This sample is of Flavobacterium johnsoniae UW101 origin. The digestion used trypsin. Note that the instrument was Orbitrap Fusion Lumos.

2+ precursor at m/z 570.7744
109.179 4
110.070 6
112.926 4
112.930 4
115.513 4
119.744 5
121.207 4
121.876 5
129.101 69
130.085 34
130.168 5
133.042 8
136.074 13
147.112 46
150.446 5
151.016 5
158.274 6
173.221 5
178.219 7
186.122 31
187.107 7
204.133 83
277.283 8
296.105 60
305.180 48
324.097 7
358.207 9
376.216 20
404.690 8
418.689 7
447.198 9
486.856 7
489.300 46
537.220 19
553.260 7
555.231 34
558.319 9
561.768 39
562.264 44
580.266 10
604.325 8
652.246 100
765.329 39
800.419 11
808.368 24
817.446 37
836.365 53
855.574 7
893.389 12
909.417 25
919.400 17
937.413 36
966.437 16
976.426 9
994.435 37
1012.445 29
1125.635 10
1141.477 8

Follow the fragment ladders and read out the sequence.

Since the precursor at m/z 570.7744 has charge 2+, its neutral mass is 1139.534 Da.

y series | from C-terminus | start H2O + H+ (19.018):
y1 147.112: +128.094 = K
y2 204.133: +57.021 = G
y3 305.180: +101.047 = T
y4 376.216: +71.036 = A
y5 489.300: +113.084 = L/I
y6 604.325: +115.025 = maybe D
y8 817.446: +213.121 = a gap that fits G + R, or N + V (order open)
Last y -> MH+ (whole peptide): 323.10 = a gap that fits C(+57.02) + Y (order open)

The b series is read from the N-terminus and starts from a proton (1.007):
b2 324.097: +323.090 = a gap that fits C(+57.02) + Y (order open)
b4 537.220: +213.123 = a gap that fits G + R, or N + V (order open)
b5 652.246: +115.026 = maybe D
b6 765.329: +113.083 = L/I
b7 836.365: +71.036 = A
b8 937.413: +101.048 = T
b9 994.435: +57.022 = G
Step from the final b ion to the whole peptide (MH+ - H2O): 128.10 = K

Together the steps give [323.090 Da][213.123 Da][115.026 Da]LATGK, with each open stretch written as its mass. I and L are not distinguished.

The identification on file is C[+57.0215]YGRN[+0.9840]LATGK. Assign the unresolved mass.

Gap 323.090 -> C[+57.0215]Y (323.094)
Gap 213.123 -> GR (213.123)
Gap 115.026 -> N[+0.9840] (115.027)
Whole peptide: calculated 1139.539 Da, measured 1139.534.

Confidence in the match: 99%
Ions assigned: y1 (147.112); y2 (204.133); y3 (305.180); y4 (376.216); y5 (489.300); y6 (604.325); y8 (817.446); b2 (324.097); b4 (537.220); b5 (652.246); b6 (765.329); b7 (836.365); b7 2+ (418.689); b8 (937.413); b9 (994.435); y1-H2O (129.101); y1-NH3 (130.085); y2-H2O (186.122); y2-NH3 (187.107); y4-H2O (358.207); y8-NH3 (800.419); b8-H2O (919.400); b9-H2O (976.426); a1 (133.042); a2 (296.105); a7 (808.368); a8 (909.417); a9 (966.437); p-H2O 2+ (561.768); p-NH3 2+ (562.264); immonium Y (136.074)